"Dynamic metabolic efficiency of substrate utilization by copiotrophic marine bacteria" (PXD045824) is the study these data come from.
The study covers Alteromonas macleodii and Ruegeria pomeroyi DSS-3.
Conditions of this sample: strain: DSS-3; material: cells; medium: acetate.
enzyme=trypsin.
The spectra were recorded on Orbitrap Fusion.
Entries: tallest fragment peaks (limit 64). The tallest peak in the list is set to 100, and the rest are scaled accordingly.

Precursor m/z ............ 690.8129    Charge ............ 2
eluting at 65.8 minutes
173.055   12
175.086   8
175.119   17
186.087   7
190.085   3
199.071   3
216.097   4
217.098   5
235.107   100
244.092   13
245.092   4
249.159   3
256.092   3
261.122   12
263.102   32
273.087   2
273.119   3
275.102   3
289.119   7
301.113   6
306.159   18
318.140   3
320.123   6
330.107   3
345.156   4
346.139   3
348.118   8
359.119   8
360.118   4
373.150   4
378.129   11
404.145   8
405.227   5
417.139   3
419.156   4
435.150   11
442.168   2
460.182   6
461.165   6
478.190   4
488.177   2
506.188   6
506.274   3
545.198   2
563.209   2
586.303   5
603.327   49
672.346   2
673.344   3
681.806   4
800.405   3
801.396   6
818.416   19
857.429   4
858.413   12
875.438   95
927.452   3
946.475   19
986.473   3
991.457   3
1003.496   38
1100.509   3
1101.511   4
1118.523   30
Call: DFDGAGQSPTVMR (99%)
Share of listed intensity explained: 83%
Bonds covered: 10 of 12
Organism: Ruegeria pomeroyi
Stretches of unproven order: D1-F2, Q7-S8
Assigned peaks:
173.055   12 (DG internal)
175.086   8 (none)
175.119   17 (y_1)
186.087   7 (GQ internal)
190.085   3 (none)
199.071   3 (none)
216.097   4 (QS internal)
217.098   5 (none)
235.107   100 (a_2)
244.092   13 (DGA internal)
245.092   4 (b_2-H2O)
249.159   3 (none)
256.092   3 (none)
261.122   12 (none)
263.102   32 (b_2)
273.087   2 (none)
273.119   3 (GQS internal)
275.102   3 (none)
289.119   7 (none)
301.113   6 (DGAG internal)
306.159   18 (y_2)
318.140   3 (none)
320.123   6 (FDG internal)
330.107   3 (none)
345.156   4 (none)
346.139   3 (none)
348.118   8 (none)
359.119   8 (none)
360.118   4 (b_3-H2O)
373.150   4 (none)
378.129   11 (b_3)
404.145   8 (none)
405.227   5 (y_3)
417.139   3 (b_4-H2O)
419.156   4 (none)
435.150   11 (b_4)
442.168   2 (none)
460.182   6 (none)
461.165   6 (none)
478.190   4 (a_5)
488.177   2 (b_5-H2O)
506.188   6 (b_5)
506.274   3 (y_4)
545.198   2 (b_6-H2O)
563.209   2 (b_6)
586.303   5 (y_5-NH3)
603.327   49 (y_5)
672.346   2 (y_6-H2O)
673.344   3 (none)
681.806   4 (precursor-H2O²⁺)
800.405   3 (y_7-H2O)
801.396   6 (y_7-NH3)
818.416   19 (y_7)
857.429   4 (y_8-H2O)
858.413   12 (y_8-NH3)
875.438   95 (y_8)
927.452   3 (none)
946.475   19 (y_9)
986.473   3 (y_10-NH3)
991.457   3 (none)
1003.496   38 (y_10)
1100.509   3 (y_11-H2O)
1101.511   4 (y_11-H2O 13C)
1118.523   30 (y_11)